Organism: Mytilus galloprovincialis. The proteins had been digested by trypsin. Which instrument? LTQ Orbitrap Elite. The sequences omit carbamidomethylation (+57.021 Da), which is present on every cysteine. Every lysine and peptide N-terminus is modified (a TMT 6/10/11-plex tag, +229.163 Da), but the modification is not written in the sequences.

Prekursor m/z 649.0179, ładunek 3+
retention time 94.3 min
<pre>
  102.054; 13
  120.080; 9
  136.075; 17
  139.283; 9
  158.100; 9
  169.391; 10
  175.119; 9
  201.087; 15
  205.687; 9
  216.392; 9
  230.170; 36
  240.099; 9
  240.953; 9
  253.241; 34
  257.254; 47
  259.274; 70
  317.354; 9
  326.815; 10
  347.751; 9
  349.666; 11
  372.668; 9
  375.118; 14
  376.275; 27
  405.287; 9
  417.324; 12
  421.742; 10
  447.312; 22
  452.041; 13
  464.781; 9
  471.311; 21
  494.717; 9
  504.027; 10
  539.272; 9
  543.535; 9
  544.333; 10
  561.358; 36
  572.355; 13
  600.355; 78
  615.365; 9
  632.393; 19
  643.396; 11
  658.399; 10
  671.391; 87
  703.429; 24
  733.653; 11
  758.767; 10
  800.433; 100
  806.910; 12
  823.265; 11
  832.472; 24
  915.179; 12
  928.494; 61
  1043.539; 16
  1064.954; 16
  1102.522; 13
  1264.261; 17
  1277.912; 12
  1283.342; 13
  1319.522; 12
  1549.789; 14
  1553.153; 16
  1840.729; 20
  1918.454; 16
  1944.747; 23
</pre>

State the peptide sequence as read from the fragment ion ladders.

Neutral mass 1944.032 Da (precursor m/z 649.0179, 3+).

y ladder, read from the C-terminal end, beginning with water plus a proton (19.018):
y1 376.275: +357.257 = K(+229.16)
y2 447.312: +71.037 = A
y3 561.358: +114.046 = N
y4 632.393: +71.035 = A
y5 703.429: +71.036 = A
y6 832.472: +129.043 = E
Final y -> MH+: 1112.57 = unidentified residues

The b ions, taken from the N-terminus, build up from a proton (1.007):
b2 471.311: +470.304 = a gap consistent with L/I + Q, after taking off the terminal +229.16
b3 600.355: +129.044 = E
b4 671.391: +71.036 = A
b5 800.433: +129.042 = E
b6 928.494: +128.061 = Q

Across the two ladders, b 928.494 to the complement of y 832.472: 185.08 = a gap consistent with A + N, or G + Q

Putting the steps together: (470.304 Da)EAEQ(185.08 Da)EAANAK. This is not a full sequence.

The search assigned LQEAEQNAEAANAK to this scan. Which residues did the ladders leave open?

470.304: (+229.16)-LQ, 470.306 by calculation
185.08: NA, 185.080 by calculation
Total: 1944.032 Da calculated, 1944.032 Da from the precursor.

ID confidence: 0.99
Explained peaks: imm E (102.054) | internal-EA (201.087) | tag ion (230.170) | y1 (376.275) | y2 (447.312) | b2 (471.311) | y3-NH3 (544.333) | y3 (561.358) | a3 (572.355) | b3 (600.355) | y4-NH3 (615.365) | y4 (632.393) | a4 (643.396) | b4 (671.391) | y5 (703.429) | b5 (800.433) | y6 (832.472) | b6 (928.494)